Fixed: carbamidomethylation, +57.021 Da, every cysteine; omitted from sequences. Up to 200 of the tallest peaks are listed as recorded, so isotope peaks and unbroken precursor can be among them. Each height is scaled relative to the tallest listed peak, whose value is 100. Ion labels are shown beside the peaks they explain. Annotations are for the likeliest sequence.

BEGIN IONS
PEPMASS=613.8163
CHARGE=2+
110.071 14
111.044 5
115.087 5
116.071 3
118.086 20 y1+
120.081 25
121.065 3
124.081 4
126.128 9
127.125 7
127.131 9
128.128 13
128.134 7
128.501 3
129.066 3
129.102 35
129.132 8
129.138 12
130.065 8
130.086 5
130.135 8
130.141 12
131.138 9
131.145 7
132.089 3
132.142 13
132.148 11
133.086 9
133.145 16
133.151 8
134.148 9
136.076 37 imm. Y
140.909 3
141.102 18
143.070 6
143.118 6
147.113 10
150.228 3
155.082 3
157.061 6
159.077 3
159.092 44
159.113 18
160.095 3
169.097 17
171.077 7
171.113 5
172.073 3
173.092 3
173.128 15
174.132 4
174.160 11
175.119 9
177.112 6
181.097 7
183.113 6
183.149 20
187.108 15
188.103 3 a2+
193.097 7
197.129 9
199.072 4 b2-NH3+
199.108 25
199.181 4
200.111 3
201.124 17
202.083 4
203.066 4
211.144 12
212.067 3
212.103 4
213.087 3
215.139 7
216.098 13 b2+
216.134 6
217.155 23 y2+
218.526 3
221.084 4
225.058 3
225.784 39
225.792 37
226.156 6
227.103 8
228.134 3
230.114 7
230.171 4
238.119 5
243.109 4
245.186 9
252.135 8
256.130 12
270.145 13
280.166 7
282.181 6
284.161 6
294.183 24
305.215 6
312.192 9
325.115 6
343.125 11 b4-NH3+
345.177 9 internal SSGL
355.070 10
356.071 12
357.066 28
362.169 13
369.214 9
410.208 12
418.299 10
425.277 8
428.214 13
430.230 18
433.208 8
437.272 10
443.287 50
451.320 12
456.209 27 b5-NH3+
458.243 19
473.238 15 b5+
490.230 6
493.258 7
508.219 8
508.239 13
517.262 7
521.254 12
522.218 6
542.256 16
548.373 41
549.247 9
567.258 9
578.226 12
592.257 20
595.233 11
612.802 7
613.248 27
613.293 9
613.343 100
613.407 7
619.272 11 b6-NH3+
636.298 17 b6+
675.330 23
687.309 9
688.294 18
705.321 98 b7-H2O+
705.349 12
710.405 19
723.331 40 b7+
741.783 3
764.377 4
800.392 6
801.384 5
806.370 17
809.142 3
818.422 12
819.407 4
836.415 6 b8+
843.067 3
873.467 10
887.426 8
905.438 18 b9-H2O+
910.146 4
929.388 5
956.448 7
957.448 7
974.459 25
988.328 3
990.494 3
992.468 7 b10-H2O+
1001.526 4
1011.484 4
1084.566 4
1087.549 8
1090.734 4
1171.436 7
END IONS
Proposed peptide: QSSGLYSLSSVV (prob. 99%)
Mods: none; Monoisotopic mass: 1225.6190 Da; Error: -0.8 ppm; Cleavages seen: 7 of 11; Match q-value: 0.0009

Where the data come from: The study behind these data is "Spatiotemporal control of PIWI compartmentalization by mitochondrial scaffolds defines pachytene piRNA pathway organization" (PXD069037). The biological source of the sample is Mus musculus. Conditions of this sample: material: testis; genotype: wild type; time: adult; extract: immunoprecipitate. The protease used was trypsin. Acquired on Q Exactive. Where isotope peaks gave a fragment's charge, it was converted to its singly charged m/z.